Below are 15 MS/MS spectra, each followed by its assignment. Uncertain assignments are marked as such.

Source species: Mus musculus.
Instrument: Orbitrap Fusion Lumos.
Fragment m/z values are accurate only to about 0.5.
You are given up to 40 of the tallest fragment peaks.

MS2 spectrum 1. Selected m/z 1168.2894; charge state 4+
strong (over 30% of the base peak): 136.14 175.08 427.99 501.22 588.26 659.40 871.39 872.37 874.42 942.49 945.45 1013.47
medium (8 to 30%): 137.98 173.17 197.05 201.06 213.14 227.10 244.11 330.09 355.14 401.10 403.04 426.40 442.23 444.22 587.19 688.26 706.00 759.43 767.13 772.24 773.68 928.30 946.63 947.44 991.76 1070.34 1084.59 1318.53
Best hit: no confident match

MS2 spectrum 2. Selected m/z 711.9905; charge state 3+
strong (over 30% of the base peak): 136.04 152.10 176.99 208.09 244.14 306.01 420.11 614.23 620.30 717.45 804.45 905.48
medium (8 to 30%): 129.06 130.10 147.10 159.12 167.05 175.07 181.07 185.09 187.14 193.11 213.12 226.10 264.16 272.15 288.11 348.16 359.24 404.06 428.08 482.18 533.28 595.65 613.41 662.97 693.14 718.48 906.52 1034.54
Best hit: not identified

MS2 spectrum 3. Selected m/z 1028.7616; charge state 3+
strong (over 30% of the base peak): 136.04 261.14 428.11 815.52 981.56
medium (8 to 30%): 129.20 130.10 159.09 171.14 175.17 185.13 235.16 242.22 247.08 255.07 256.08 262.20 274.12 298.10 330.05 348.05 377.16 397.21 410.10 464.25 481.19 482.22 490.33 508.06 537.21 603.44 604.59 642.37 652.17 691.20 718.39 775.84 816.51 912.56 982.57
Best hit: DMPHPLAGSSSEEAVGGDST(ph)PS(ph)PDLLMAR
Probability: 0.25
Other candidates: DMPHPLAGS(ph)SSEEAVGGDSTPS(ph)PDLLMAR, 0.20; DMPHPLAGSS(ph)SEEAVGGDSTPS(ph)PDLLMAR, 0.15; DMPHPLAGSSS(ph)EEAVGGDSTPS(ph)PDLLMAR, 0.10
Assigned peaks, taking the likeliest candidate: y1 at 175.17; y3 at 377.16; y4 at 490.33; y5 at 603.44; y6 at 718.39; y7 at 815.52; b2 at 247.08; b4 at 481.19; y9-H3PO4 at 981.56; y7 isotope at 816.51

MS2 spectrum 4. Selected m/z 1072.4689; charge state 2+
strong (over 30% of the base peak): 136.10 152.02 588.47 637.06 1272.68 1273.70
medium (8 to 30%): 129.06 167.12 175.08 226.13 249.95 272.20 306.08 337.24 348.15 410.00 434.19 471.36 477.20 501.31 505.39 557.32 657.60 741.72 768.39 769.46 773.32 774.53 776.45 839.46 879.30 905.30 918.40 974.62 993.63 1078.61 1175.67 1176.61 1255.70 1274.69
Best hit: no peptide assigned

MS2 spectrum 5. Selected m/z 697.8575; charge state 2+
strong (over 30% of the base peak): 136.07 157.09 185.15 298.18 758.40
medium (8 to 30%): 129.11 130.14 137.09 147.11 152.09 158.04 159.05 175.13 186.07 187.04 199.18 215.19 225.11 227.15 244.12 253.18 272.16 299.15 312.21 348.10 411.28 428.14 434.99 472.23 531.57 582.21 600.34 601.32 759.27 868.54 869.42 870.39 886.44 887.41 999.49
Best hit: ALLLQGTES(ph)LNR
Probability: 0.50
Other candidates: ALLLQGT(ph)ESLNR, 0.50
Assigned peaks, taking the likeliest candidate: y1 at 175.13; b2 at 185.15; b3 at 298.18; b4 at 411.28; y2-NH3 at 272.16; y5-H3PO4 at 600.34; y7-H3PO4 at 758.40; y8-H3PO4 at 886.44; y9-H3PO4 at 999.49; a2 or y1-H2O at 157.09; y5-H3PO4 isotope at 601.32; y7-H3PO4 isotope at 759.27

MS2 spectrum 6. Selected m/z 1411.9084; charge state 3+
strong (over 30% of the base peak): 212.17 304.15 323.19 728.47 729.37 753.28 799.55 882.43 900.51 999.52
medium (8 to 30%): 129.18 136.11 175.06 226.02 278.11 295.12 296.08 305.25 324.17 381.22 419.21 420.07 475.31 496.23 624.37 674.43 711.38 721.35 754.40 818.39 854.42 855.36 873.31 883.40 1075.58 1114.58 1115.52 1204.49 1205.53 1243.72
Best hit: none found

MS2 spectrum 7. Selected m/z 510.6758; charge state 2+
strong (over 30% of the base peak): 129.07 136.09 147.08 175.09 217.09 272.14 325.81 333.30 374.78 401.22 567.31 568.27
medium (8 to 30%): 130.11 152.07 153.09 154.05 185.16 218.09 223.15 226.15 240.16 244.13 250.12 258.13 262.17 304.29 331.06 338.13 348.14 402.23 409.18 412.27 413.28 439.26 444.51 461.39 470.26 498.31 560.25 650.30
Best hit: SST(ph)PS(ph)PER
Probability: 0.45
Other candidates: SS(ph)TPS(ph)PER, 0.30; S(ph)STPS(ph)PER, 0.25
Assigned peaks, taking the likeliest candidate: y2 at 304.29; y3 at 401.22; y4 at 568.27; y5++ at 333.30; y4-H3PO4 at 470.26; y5-H3PO4 at 567.31; b3-H3PO4 at 258.13; b3-H2O at 338.13; a2 at 147.08; y1 or b2 at 175.09; y3 isotope at 402.23

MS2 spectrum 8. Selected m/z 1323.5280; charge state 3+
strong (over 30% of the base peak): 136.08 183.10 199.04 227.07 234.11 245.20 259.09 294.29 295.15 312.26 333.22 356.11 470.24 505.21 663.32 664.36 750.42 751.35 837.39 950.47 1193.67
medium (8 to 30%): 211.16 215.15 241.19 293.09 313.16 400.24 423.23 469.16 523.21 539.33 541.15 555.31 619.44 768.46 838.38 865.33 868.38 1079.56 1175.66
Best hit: no reliable match

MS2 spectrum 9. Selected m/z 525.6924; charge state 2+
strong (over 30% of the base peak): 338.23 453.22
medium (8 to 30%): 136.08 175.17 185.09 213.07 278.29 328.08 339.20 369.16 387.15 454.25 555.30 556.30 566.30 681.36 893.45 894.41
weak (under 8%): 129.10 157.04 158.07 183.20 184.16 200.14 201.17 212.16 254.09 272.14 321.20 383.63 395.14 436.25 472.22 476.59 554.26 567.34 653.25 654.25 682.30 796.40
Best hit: SS(ph)DDIDYR
Probability: 0.60
Other candidates: S(ph)SDDIDYR, 0.40
Assigned peaks, taking the likeliest candidate: y1 at 175.17; y2 at 338.23; y3 at 453.22; y4 at 566.30; y5 at 681.36; y6 at 796.40; y2-NH3 at 321.20; y3-NH3 at 436.25; b2-H3PO4 at 157.04; b3-H3PO4 at 272.14; b4-H3PO4 at 387.15; Y immonium at 136.08; y3 isotope at 454.25; y4 isotope at 567.34; y5 isotope at 682.30

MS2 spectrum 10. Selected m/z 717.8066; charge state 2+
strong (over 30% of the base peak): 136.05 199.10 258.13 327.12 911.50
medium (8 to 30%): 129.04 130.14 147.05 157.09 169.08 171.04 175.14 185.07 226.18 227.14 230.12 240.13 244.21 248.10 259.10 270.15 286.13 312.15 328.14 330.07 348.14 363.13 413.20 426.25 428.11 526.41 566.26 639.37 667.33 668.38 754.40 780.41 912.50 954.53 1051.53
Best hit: SS(ph)EPSIDYLDTK
Probability: 0.60
Other candidates: S(ph)SEPSIDYLDTK, 0.35
Assigned peaks, taking the likeliest candidate: y1 at 147.05; y2 at 248.10; y3 at 363.13; y5 at 639.37; y6 at 754.40; y8 at 954.53; y9 at 1051.53; y9++ at 526.41; y1-H2O at 129.04; y2-H2O at 230.12; b2-H3PO4 at 157.09; b3-H3PO4 at 286.13; a2 at 227.14; Y immonium at 136.05

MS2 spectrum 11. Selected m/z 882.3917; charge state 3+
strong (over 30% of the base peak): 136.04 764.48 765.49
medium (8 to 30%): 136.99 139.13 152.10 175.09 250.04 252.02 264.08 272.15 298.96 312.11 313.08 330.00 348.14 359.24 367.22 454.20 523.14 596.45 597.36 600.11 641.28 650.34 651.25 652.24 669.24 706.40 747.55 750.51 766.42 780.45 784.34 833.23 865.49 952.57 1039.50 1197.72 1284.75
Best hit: no reliable match

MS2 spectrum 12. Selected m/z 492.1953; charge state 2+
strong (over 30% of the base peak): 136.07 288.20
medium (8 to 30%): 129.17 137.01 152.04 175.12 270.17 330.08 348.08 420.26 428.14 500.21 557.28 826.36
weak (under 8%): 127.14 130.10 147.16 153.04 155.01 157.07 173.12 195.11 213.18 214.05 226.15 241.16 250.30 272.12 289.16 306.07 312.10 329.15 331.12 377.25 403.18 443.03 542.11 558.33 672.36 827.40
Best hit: SS(ph)GDGPDLR
Probability: 0.50
Other candidates: S(ph)SGDGPDLR, 0.45
Assigned peaks, taking the likeliest candidate: y1 at 175.12; y2 at 288.20; y3 at 403.18; y4 at 500.21; y5 at 557.28; y6 at 672.36; b3 at 312.10; y2-H2O at 270.17; b3-H3PO4 at 214.05; b4-H3PO4 at 329.15; y5 isotope at 558.33

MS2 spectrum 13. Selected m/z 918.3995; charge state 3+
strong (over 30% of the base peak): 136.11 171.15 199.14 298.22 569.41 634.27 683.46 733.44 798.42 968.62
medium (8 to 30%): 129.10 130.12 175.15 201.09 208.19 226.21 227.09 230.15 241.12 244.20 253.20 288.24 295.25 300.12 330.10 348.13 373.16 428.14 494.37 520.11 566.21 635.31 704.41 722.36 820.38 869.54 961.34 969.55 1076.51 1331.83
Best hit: unknown

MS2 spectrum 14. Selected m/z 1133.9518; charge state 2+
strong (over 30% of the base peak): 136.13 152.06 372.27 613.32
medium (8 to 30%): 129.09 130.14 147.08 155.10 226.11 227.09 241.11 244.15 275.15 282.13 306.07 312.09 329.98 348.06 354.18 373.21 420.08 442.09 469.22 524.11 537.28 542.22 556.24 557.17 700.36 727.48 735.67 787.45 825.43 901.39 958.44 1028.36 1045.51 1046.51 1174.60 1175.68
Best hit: none found

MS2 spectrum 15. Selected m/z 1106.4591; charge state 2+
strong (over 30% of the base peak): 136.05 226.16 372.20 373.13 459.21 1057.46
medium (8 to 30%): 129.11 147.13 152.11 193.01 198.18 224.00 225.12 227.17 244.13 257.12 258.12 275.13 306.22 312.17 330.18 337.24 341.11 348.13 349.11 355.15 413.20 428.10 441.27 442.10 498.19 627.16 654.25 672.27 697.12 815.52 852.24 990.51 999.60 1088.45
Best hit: unknown